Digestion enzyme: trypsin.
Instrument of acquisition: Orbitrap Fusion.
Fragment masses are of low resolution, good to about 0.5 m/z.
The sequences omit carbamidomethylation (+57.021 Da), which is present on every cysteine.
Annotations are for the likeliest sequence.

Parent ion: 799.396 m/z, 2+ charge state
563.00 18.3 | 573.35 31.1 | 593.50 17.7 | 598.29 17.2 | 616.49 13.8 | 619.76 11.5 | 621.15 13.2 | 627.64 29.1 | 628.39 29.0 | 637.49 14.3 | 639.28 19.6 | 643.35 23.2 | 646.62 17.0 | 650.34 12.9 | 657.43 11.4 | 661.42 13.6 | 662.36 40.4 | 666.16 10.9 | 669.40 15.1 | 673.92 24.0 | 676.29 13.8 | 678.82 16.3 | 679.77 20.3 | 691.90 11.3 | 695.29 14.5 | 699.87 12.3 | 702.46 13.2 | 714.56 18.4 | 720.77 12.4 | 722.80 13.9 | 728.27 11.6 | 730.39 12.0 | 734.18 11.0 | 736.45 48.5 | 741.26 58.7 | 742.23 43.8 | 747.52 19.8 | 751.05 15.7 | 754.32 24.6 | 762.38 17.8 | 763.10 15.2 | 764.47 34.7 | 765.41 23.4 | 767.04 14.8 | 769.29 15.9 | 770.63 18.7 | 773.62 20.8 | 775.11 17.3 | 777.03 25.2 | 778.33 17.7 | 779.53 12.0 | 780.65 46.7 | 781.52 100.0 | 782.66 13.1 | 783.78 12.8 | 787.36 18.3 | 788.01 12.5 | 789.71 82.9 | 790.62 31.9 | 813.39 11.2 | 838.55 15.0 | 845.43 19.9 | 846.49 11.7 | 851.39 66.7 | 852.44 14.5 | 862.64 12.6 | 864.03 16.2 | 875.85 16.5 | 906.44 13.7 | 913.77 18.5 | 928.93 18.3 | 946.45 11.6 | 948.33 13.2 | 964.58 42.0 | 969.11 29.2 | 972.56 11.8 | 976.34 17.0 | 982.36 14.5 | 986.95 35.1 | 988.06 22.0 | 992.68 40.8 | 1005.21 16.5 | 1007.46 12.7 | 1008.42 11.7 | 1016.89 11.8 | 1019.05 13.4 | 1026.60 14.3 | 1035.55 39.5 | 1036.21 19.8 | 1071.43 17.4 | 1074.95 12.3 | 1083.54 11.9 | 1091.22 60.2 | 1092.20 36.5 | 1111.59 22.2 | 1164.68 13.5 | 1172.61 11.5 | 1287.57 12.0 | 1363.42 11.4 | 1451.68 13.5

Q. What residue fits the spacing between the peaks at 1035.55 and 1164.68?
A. For a gap of 129.13, the match is glutamate (E), with residue mass 129.04.

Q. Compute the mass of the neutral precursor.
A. The neutral mass is 1596.777 Da, from (m/z − 1.00728) × 2.

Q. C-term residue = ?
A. Arginine, symbol R.

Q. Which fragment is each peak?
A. 573.35 y5, 736.45 y6 +Y, 851.39 y7 +D, 964.58 y8 +L, 1035.55 y9 +A, 1164.68 y10 +E, 730.39 b7-17, 845.43 b8-17, 1007.46 b9-18, 846.49 b8-17 13C, 852.44 y7 13C

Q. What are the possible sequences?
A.
- FSAQEALDYGLIDR (prob. 0.99)